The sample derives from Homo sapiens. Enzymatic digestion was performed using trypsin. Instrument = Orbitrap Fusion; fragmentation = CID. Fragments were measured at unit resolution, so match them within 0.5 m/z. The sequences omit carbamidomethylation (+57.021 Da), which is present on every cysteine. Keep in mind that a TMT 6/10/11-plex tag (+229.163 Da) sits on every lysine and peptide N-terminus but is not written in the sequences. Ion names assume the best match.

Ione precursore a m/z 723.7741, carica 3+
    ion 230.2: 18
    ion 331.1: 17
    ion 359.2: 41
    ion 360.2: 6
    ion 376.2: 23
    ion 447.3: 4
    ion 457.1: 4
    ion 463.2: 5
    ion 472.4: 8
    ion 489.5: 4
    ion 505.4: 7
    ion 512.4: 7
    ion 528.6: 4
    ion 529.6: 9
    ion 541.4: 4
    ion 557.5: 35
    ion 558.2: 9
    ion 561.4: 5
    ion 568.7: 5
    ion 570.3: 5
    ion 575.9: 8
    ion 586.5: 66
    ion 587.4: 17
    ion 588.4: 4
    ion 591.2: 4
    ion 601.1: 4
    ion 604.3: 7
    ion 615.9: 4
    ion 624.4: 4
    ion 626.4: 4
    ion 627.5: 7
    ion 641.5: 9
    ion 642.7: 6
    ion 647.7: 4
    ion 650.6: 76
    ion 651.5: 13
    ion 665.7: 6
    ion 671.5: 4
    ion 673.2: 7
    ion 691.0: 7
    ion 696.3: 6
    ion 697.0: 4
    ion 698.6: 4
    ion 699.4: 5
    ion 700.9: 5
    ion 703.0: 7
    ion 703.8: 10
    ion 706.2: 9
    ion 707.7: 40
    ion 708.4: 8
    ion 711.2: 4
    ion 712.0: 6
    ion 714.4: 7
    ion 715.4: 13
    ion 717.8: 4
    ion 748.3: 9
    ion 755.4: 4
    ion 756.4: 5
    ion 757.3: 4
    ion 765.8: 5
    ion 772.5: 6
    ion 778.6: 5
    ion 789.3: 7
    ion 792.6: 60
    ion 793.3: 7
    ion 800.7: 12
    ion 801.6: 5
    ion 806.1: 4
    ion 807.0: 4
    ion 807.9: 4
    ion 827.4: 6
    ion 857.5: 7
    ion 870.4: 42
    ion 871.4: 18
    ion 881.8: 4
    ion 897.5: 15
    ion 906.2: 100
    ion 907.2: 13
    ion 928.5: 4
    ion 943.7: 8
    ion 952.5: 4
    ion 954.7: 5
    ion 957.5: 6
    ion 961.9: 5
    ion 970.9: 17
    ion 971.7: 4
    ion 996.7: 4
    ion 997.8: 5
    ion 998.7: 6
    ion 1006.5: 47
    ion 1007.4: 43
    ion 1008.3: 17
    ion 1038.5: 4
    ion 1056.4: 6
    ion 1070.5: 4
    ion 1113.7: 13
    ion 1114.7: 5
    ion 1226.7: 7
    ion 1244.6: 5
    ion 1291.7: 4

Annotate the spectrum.
y1 +K 376.2
y2 +L 489.5
y3 +P 586.5
y4 +K 943.7
y6 +GL 1113.7
y8²⁺ +SV 650.6
y9²⁺ +D 707.7
y10²⁺ +E 772.5
y11²⁺ +G 800.7
y12²⁺ +L 857.5
y13²⁺ +P 906.2
b1 +E 359.2
b4 +PLG 626.4
b5 +E 755.4
b6 +D 870.4
b7 +S 957.5
b8 +V 1056.4
b10 +GL 1226.7
b11²⁺ +K 792.6
y8-H2O²⁺ 641.5
b8-H2O 1038.5
a1 331.1
a3 541.4
b9²⁺ or y6²⁺ 557.5
b1 M+1 360.2
y3 M+1 587.4
b6 M+1 871.4
y6 M+1 1114.7

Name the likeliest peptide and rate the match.
EPLGEDSVGLKPLK (prob. 0.99)

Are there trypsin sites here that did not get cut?
None present.